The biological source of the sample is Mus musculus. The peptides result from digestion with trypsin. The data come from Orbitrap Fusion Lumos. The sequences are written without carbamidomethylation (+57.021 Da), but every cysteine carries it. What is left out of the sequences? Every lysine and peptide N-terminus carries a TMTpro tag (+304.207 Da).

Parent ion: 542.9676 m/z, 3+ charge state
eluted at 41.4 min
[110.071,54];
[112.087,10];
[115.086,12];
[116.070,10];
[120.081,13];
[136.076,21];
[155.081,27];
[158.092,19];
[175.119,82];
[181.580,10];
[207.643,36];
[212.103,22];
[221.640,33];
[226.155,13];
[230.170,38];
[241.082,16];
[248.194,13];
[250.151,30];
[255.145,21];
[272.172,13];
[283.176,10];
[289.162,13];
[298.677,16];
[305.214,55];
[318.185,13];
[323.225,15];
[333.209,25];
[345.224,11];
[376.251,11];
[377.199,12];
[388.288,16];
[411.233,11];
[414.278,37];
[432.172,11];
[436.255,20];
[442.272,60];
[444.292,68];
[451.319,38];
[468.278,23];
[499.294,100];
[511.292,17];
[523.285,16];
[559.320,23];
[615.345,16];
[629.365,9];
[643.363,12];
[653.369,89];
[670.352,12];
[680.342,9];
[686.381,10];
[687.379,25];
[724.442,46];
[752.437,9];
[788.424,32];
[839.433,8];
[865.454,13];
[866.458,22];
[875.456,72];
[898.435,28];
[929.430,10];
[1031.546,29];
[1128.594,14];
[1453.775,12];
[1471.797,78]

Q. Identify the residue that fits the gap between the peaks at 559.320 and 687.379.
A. The observed gap, 128.059, agrees with the residue mass of glutamine (Q), 128.059.

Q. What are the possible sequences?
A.
1) HGPGVSTQDVAVR [very strong]

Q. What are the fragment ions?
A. 175.119: y1 | 345.224: y3 | 444.292: y4 | 559.320: y5 | 687.379: y6 | 788.424: y7 | 875.456: y8 | 1031.546: y10 | 1128.594: y11 | 442.272: b1 | 221.640: b1(2+) | 499.294: b2 | 250.151: b2(2+) | 298.677: b3(2+) | 653.369: b4 | 752.437: b5 | 158.092: y1-17 | 670.352: y6-17 | 318.185: b4-18(2+) | 411.233: b6-18(2+) | 414.278: a1 | 724.442: a5 | 155.081: internal GP | 212.103: internal GPG | 432.172: internal STQD | 110.071: imm(H) | 112.087: imm(R-17) | 305.214: cleaved tag

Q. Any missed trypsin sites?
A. There are none.

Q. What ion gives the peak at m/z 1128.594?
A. That's y11 at m/z 1128.594, in other words the last 11 residues (PGVSTQDVAVR), charge 1+.